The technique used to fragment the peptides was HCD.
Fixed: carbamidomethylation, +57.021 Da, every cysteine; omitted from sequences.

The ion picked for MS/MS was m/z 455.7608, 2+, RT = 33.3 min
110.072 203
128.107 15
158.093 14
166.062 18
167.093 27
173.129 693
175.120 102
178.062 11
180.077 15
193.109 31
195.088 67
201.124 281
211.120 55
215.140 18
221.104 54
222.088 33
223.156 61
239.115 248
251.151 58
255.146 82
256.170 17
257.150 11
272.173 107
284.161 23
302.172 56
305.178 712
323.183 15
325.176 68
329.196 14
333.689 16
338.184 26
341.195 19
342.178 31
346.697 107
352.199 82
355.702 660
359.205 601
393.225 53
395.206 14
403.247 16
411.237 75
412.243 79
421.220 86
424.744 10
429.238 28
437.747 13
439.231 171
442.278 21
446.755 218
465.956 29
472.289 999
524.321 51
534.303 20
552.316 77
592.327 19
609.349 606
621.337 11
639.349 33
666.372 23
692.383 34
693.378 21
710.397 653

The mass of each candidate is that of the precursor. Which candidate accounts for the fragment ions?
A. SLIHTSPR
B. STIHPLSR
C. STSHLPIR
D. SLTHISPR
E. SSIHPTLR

It's D: SLTHISPR. Count of matched b and y ions: 9 for A, 7 for B, 2 for C, 14 for D and 2 for E.

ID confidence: 99%
Matched peaks:
- 175.120: y1
- 272.173: y2
- 359.205: y3
- 472.289: y4
- 609.349: y5
- 305.178: y5++
- 710.397: y6
- 355.702: y6++
- 412.243: y7++
- 201.124: b2
- 302.172: b3
- 439.231: b4
- 552.316: b5
- 639.349: b6
- 158.093: y1-NH3
- 255.146: y2-NH3
- 341.195: y3-H2O
- 342.178: y3-NH3
- 592.327: y5-NH3
- 692.383: y6-H2O
- 346.697: y6-H2O++
- 284.161: b3-H2O
- 421.220: b4-H2O
- 534.303: b5-H2O
- 621.337: b6-H2O
- 173.129: a2
- 411.237: a4
- 524.321: a5
- 446.755: parent-H2O++
- 211.120: internal-TH-CO
- 215.140: internal-LT
- 221.104: internal-TH-H2O
- 223.156: internal-HI-CO
- 239.115: internal-TH
- 251.151: internal-HI
- 338.184: internal-HIS
- 352.199: internal-LTH
- 110.072: imm. H